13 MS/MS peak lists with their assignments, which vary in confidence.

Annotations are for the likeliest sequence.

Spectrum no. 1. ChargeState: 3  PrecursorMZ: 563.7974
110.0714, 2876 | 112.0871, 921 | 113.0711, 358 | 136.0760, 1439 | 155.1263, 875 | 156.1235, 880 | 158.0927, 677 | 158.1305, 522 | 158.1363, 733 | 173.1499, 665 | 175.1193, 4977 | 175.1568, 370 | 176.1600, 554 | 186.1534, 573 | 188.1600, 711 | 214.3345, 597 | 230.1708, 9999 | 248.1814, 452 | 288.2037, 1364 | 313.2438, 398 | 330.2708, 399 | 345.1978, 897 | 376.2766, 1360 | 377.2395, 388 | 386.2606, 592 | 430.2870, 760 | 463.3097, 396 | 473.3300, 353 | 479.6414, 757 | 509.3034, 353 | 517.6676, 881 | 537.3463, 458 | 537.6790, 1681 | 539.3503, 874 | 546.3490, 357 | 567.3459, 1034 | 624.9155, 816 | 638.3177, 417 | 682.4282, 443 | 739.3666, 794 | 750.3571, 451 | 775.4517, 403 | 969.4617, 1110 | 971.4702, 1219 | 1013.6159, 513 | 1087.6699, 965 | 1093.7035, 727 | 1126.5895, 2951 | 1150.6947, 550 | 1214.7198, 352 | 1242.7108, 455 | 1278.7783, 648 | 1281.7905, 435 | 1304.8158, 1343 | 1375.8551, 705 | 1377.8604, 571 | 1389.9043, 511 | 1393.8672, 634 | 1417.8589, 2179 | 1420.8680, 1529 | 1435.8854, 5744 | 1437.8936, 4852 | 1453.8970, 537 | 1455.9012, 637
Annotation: no ion series assigned
Candidate sequences: no confident match
Neutral mass: 1688.370 Da

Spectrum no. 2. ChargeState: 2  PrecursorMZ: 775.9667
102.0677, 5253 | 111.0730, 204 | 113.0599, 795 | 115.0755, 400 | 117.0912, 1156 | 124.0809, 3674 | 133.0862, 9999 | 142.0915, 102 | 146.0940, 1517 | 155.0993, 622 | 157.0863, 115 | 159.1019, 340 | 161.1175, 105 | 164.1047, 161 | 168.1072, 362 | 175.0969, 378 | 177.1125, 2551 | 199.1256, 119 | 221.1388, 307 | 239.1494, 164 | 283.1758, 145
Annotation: no ion series assigned
Candidate sequences: no reliable match
Neutral mass: 1549.919 Da

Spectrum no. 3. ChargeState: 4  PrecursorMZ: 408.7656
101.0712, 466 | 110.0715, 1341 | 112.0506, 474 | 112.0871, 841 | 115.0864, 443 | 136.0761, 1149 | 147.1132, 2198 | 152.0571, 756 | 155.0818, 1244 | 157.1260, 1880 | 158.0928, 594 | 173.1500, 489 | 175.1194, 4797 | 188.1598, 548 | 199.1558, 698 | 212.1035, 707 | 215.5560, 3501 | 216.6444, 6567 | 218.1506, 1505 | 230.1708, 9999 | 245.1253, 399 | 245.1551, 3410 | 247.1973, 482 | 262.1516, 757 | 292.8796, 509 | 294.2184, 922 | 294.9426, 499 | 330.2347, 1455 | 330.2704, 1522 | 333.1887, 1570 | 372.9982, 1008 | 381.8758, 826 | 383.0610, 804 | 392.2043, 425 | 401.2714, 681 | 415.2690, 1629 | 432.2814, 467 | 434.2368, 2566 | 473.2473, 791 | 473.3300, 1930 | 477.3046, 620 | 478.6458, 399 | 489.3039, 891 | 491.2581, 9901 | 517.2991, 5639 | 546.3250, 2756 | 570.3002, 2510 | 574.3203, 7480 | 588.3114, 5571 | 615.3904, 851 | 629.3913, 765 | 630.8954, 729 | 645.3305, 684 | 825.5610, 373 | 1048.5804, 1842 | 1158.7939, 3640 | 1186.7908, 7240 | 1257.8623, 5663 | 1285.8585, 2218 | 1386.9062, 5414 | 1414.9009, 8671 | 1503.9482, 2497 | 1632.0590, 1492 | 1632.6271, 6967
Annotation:
112.0871 imm R-NH3
158.0928 y1-NH3
175.1194 y1
230.1708 whole tag
294.2184 b1 2+
1186.7908 b4
1257.8623 b5
1386.9062 b6
Candidate sequences:
  [+229.1629]-K[+229.1629]LEK[+229.1629]AEAR: 55%
Neutral mass: 1631.033 Da

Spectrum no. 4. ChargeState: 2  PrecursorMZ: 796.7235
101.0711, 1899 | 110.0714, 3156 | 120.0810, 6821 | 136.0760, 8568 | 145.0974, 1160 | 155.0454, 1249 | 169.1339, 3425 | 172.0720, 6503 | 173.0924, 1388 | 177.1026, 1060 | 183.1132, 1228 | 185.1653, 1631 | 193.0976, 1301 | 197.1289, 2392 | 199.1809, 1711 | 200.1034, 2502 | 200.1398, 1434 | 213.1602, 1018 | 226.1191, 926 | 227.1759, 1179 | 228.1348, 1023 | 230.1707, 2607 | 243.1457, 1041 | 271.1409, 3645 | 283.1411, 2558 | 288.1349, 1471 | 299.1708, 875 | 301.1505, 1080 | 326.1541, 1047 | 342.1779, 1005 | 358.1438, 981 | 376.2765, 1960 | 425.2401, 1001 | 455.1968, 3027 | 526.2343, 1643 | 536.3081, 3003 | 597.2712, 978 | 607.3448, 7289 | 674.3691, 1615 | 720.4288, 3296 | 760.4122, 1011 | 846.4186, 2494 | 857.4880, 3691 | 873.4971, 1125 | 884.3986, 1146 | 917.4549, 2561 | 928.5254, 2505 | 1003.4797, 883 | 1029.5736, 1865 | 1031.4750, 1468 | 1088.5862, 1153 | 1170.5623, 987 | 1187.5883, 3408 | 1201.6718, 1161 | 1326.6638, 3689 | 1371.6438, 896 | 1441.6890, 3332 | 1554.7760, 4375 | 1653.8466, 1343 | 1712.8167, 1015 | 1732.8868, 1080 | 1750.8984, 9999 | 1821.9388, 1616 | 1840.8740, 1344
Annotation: no ion series assigned
Candidate sequences: no peptide assigned
Neutral mass: 1591.432 Da

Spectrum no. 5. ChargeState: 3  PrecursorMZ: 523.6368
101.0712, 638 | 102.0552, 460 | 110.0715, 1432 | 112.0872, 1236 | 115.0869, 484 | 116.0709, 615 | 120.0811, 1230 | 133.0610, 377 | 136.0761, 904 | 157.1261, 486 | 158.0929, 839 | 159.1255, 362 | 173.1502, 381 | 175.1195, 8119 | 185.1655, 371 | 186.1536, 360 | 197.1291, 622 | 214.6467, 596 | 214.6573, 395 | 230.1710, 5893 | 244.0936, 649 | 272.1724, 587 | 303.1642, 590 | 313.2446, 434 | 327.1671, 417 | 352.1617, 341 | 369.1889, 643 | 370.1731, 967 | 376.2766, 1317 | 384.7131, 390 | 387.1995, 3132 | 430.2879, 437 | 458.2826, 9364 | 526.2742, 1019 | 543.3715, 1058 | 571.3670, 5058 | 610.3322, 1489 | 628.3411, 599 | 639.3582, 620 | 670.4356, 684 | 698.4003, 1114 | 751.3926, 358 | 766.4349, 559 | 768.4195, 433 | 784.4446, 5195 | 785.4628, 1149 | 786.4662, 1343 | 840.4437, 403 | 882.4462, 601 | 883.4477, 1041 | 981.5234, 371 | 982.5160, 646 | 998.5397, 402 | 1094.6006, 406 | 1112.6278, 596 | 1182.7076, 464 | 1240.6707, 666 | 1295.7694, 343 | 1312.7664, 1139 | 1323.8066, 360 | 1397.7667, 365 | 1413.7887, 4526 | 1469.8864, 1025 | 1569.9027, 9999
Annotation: no ion series assigned
Candidate sequences: none found
Neutral mass: 1567.889 Da

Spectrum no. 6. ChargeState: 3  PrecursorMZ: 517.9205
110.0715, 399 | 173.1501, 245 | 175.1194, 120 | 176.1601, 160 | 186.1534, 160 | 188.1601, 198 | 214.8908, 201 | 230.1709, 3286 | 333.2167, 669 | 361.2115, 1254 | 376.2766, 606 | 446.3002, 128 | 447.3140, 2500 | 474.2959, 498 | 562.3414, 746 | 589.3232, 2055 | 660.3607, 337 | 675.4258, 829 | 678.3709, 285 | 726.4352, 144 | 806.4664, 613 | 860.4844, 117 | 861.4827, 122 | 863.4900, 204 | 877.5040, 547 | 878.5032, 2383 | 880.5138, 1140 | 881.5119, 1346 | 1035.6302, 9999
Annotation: no ion series assigned
Candidate sequences: no reliable match
Neutral mass: 1550.740 Da

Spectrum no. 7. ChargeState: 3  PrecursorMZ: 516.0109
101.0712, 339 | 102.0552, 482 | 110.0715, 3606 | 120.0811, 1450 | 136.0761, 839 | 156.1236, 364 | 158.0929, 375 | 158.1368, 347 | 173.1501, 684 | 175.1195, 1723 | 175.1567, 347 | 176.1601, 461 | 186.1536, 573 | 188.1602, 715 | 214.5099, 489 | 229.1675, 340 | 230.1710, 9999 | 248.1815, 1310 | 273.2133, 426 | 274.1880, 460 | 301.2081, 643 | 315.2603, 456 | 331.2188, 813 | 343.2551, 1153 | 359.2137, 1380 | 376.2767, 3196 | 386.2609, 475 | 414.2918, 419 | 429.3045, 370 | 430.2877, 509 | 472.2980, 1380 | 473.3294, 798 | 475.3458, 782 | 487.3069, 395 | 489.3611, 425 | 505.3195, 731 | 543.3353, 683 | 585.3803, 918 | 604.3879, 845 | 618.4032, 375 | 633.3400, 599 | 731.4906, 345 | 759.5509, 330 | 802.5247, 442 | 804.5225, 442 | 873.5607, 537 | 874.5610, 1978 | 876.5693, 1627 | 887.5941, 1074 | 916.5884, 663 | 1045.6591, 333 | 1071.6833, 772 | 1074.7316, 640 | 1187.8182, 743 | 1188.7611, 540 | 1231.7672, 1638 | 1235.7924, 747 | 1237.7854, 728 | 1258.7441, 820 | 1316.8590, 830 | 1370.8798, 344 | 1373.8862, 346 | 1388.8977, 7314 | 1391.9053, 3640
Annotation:
102.0552 imm E
230.1710 whole tag
331.2188 a1
359.2137 b1
376.2767 y1
472.2980 b2
475.3458 y2
585.3803 b3
604.3879 y3
1071.6833 b5
1074.7316 y5
1187.8182 y6
Candidate sequences:
  [+229.1629]-ELLK[+229.1629]EVK[+229.1629]: 75%
  [+229.1629]-ELLK[+229.1629]DLK[+229.1629]: 5%
  [+229.1629]-ELLEK[+229.1629]VK[+229.1629]: 5%
More than one peptide fits the precursor and some of the fragments.
Neutral mass: 1545.011 Da

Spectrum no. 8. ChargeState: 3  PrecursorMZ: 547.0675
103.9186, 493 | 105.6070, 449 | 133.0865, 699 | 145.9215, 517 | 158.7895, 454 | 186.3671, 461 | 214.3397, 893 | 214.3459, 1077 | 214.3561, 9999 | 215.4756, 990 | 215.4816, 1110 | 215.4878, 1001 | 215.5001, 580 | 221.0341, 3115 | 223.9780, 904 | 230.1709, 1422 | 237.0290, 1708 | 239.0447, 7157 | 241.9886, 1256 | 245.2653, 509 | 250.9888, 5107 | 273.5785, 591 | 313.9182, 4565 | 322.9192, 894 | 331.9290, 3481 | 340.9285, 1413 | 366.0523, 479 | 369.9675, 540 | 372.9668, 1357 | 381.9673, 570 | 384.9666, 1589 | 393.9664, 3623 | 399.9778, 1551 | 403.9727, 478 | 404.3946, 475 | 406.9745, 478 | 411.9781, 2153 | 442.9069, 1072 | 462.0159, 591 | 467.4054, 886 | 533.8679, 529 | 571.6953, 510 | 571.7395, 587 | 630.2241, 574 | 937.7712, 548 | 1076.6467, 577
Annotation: no ion series assigned
Candidate sequences: no confident match
Neutral mass: 1638.181 Da

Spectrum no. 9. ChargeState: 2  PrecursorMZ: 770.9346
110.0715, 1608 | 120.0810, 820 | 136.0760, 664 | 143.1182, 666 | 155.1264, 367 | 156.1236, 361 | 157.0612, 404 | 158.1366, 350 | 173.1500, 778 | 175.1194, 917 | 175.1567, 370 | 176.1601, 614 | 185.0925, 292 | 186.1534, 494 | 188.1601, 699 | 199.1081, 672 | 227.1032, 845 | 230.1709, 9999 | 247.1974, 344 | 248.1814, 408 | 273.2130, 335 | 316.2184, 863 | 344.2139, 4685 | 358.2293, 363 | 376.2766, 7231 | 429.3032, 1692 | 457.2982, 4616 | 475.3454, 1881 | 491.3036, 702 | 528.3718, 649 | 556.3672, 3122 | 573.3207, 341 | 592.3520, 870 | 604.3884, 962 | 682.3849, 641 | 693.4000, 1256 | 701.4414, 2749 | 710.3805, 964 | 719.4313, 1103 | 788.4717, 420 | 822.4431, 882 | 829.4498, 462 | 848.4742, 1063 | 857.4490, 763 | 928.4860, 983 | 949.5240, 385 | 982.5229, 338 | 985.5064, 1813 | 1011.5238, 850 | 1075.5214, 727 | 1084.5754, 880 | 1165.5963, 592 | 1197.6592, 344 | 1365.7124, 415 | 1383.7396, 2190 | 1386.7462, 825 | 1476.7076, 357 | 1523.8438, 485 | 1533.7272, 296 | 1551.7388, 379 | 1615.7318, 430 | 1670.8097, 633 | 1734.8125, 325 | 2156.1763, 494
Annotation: no ion series assigned
Candidate sequences: no reliable match
Neutral mass: 1539.855 Da

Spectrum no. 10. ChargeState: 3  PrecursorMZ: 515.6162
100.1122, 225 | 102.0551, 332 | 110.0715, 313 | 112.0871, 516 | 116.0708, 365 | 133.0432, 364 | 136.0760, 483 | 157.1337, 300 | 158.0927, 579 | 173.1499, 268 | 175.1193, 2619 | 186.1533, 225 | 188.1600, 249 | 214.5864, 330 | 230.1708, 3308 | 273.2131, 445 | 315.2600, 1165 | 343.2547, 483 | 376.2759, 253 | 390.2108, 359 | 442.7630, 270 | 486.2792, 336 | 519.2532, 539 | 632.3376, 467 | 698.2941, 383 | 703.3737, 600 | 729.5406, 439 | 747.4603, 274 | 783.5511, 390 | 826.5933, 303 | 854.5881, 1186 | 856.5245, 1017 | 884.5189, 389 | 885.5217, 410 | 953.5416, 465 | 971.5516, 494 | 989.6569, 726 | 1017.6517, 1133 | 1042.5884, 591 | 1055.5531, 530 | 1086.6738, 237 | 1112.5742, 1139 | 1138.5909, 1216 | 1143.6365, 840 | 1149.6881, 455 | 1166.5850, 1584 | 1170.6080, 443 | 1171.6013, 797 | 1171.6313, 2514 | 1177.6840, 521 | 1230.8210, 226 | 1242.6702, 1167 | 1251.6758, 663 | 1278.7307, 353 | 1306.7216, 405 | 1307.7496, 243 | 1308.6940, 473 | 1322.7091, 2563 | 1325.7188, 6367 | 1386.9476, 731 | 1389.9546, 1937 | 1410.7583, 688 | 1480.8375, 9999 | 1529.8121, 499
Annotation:
102.0551 imm E
112.0871 imm R-NH3
133.0432 imm C(cam)
136.0760 imm Y
158.0927 y1-NH3
175.1193 y1
230.1708 whole tag
315.2600 a1
343.2547 b1
698.2941 y5
783.5511 b3-CH4SO
854.5881 b4-CH4SO
1017.6517 b5-CH4SO
1055.5531 y6
1138.5909 y7-CH4SO
1177.6840 b6-CH4SO
1306.7216 b7-CH4SO
Candidate sequences:
  [+229.1629]-LM[+15.9949]K[+229.1629]AYC[+57.0215]ER: 70%
Neutral mass: 1543.827 Da

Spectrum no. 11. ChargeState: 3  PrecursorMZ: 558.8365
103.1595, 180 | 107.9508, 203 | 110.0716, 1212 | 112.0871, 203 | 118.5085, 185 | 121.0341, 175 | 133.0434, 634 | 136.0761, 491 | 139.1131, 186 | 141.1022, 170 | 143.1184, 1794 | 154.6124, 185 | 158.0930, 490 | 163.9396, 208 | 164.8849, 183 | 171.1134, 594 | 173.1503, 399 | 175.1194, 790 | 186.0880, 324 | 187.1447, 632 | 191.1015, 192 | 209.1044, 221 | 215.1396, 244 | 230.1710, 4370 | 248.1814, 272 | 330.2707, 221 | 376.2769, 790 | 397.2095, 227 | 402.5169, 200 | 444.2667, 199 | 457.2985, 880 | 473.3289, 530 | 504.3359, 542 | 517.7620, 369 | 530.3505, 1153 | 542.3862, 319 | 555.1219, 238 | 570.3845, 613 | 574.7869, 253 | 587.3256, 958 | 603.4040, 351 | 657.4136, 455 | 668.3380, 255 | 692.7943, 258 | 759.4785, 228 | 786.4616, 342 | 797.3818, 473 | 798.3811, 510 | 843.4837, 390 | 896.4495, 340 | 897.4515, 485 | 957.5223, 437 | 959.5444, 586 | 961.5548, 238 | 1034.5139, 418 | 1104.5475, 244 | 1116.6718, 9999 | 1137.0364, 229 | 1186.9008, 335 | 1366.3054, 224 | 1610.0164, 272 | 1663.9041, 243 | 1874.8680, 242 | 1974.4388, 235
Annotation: no ion series assigned
Candidate sequences: no peptide assigned
Neutral mass: 1673.488 Da

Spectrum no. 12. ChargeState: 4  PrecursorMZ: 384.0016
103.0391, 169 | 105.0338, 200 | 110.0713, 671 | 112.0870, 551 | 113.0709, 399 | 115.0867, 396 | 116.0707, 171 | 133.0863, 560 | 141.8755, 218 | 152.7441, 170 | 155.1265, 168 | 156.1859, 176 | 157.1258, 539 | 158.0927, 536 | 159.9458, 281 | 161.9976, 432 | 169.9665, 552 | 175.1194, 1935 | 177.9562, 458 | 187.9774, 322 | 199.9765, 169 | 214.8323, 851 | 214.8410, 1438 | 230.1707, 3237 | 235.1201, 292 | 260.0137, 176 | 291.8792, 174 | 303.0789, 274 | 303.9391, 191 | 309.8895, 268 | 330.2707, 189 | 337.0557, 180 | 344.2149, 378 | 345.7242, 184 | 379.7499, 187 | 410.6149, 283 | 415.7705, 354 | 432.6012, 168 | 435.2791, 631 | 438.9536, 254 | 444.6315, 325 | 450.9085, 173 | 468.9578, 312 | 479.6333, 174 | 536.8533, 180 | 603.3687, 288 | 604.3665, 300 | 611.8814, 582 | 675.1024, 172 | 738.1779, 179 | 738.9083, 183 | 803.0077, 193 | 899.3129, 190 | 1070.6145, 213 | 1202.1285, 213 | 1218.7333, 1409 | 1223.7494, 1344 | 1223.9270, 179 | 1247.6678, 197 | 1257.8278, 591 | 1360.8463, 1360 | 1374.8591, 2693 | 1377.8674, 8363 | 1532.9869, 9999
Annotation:
112.0870 imm R-NH3
158.0927 y1-NH3
175.1194 y1
230.1707 whole tag
344.2149 b1
379.7499 b3 2+
1257.8278 b6
1532.9869 p
Candidate sequences:
  [+229.1629]-NK[+229.1629]GAAK[+229.1629]TR: 50%
Neutral mass: 1531.977 Da

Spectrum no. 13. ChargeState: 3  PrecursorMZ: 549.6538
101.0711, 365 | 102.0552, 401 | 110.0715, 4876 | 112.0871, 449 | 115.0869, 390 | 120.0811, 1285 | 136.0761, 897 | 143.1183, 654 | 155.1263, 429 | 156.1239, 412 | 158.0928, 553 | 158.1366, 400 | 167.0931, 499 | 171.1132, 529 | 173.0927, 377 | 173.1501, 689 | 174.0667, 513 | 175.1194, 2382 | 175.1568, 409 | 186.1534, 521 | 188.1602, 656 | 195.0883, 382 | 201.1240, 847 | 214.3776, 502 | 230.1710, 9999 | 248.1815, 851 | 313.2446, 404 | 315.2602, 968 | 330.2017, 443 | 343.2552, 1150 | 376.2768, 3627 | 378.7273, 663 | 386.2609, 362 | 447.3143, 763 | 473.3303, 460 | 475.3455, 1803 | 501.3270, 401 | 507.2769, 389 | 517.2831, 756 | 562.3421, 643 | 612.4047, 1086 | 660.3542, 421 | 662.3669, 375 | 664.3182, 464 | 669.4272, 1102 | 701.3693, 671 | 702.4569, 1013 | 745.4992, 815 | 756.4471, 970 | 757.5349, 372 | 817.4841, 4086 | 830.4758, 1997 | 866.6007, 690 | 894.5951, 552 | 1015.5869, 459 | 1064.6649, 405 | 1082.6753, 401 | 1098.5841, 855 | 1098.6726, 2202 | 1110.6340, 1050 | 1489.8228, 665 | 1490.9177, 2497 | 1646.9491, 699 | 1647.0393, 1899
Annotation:
112.0871 imm R-NH3
158.0928 y1-NH3
175.1194 y1
230.1710 whole tag
702.4569 b2
817.4841 b3
830.4758 y8
1015.5869 b5
1646.9491 p
Candidate sequences:
  [+229.1629]-K[+229.1629]DDPTLLSSGR: 45%
Neutral mass: 1645.940 Da

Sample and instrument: This one is from Homo sapiens. Proteins were subjected to digestion with trypsin. Spectrometer: Q Exactive HF-X. Peaks come from MaxQuant's processed lists, in which most multiply charged fragments are given as 1+.